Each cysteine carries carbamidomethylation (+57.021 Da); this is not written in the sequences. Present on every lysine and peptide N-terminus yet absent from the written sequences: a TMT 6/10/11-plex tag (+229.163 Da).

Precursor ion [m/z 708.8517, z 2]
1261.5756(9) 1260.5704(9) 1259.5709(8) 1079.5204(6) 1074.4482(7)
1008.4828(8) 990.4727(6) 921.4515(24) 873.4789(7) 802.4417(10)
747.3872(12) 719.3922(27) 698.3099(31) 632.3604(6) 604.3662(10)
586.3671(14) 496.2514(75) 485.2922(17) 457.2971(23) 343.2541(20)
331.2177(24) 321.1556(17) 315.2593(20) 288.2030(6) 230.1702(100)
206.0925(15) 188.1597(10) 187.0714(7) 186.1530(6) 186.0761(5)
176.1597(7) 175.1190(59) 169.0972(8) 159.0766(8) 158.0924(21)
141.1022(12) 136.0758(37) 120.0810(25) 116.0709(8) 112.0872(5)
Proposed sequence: INFDSN[+0.9840]SAYR - 0.99
Error: +0.3 ppm
Share of listed intensity explained: 73%
Bond coverage: 8 of 9
Protein: Succinate--CoA ligase [ADP-forming] subunit beta, mitochondrial (Sucla2, Q9Z2I9)
Species: Mus musculus
Neutral mass: 1415.689 Da
Stretches of unproven order: S5-N6
Annotation: 112.0872 [imm R-NH3], 120.0810 [imm F], 136.0758 [imm Y], 158.0924 [y1-NH3], 159.0766 [internal SA], 175.1190 [y1], 230.1702 [cleaved tag], 315.2593 [a1], 321.1556 [y2-NH3], 343.2541 [b1], 457.2971 [b2], 496.2514 [y4], 604.3662 [b3], 698.3099 [y6], 719.3922 [b4], 921.4515 [b6], 990.4727 [b7-H2O], 1008.4828 [b7], 1074.4482 [y9], 1079.5204 [b8]

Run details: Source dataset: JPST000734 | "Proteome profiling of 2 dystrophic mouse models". Sample from Mus musculus. Sample conditions: strain: C57BL/6 background; material: tibialis anterior muscle; health: mixed: healthy and Duchenne muscular dystrophy models; time: 16 weeks of age; multiplexed genotypes: wild type, mdx, mdx52 (3 mice each); fraction: IEF fraction 25. Proteins were digested with trypsin. Instrument: Q Exactive, HCD.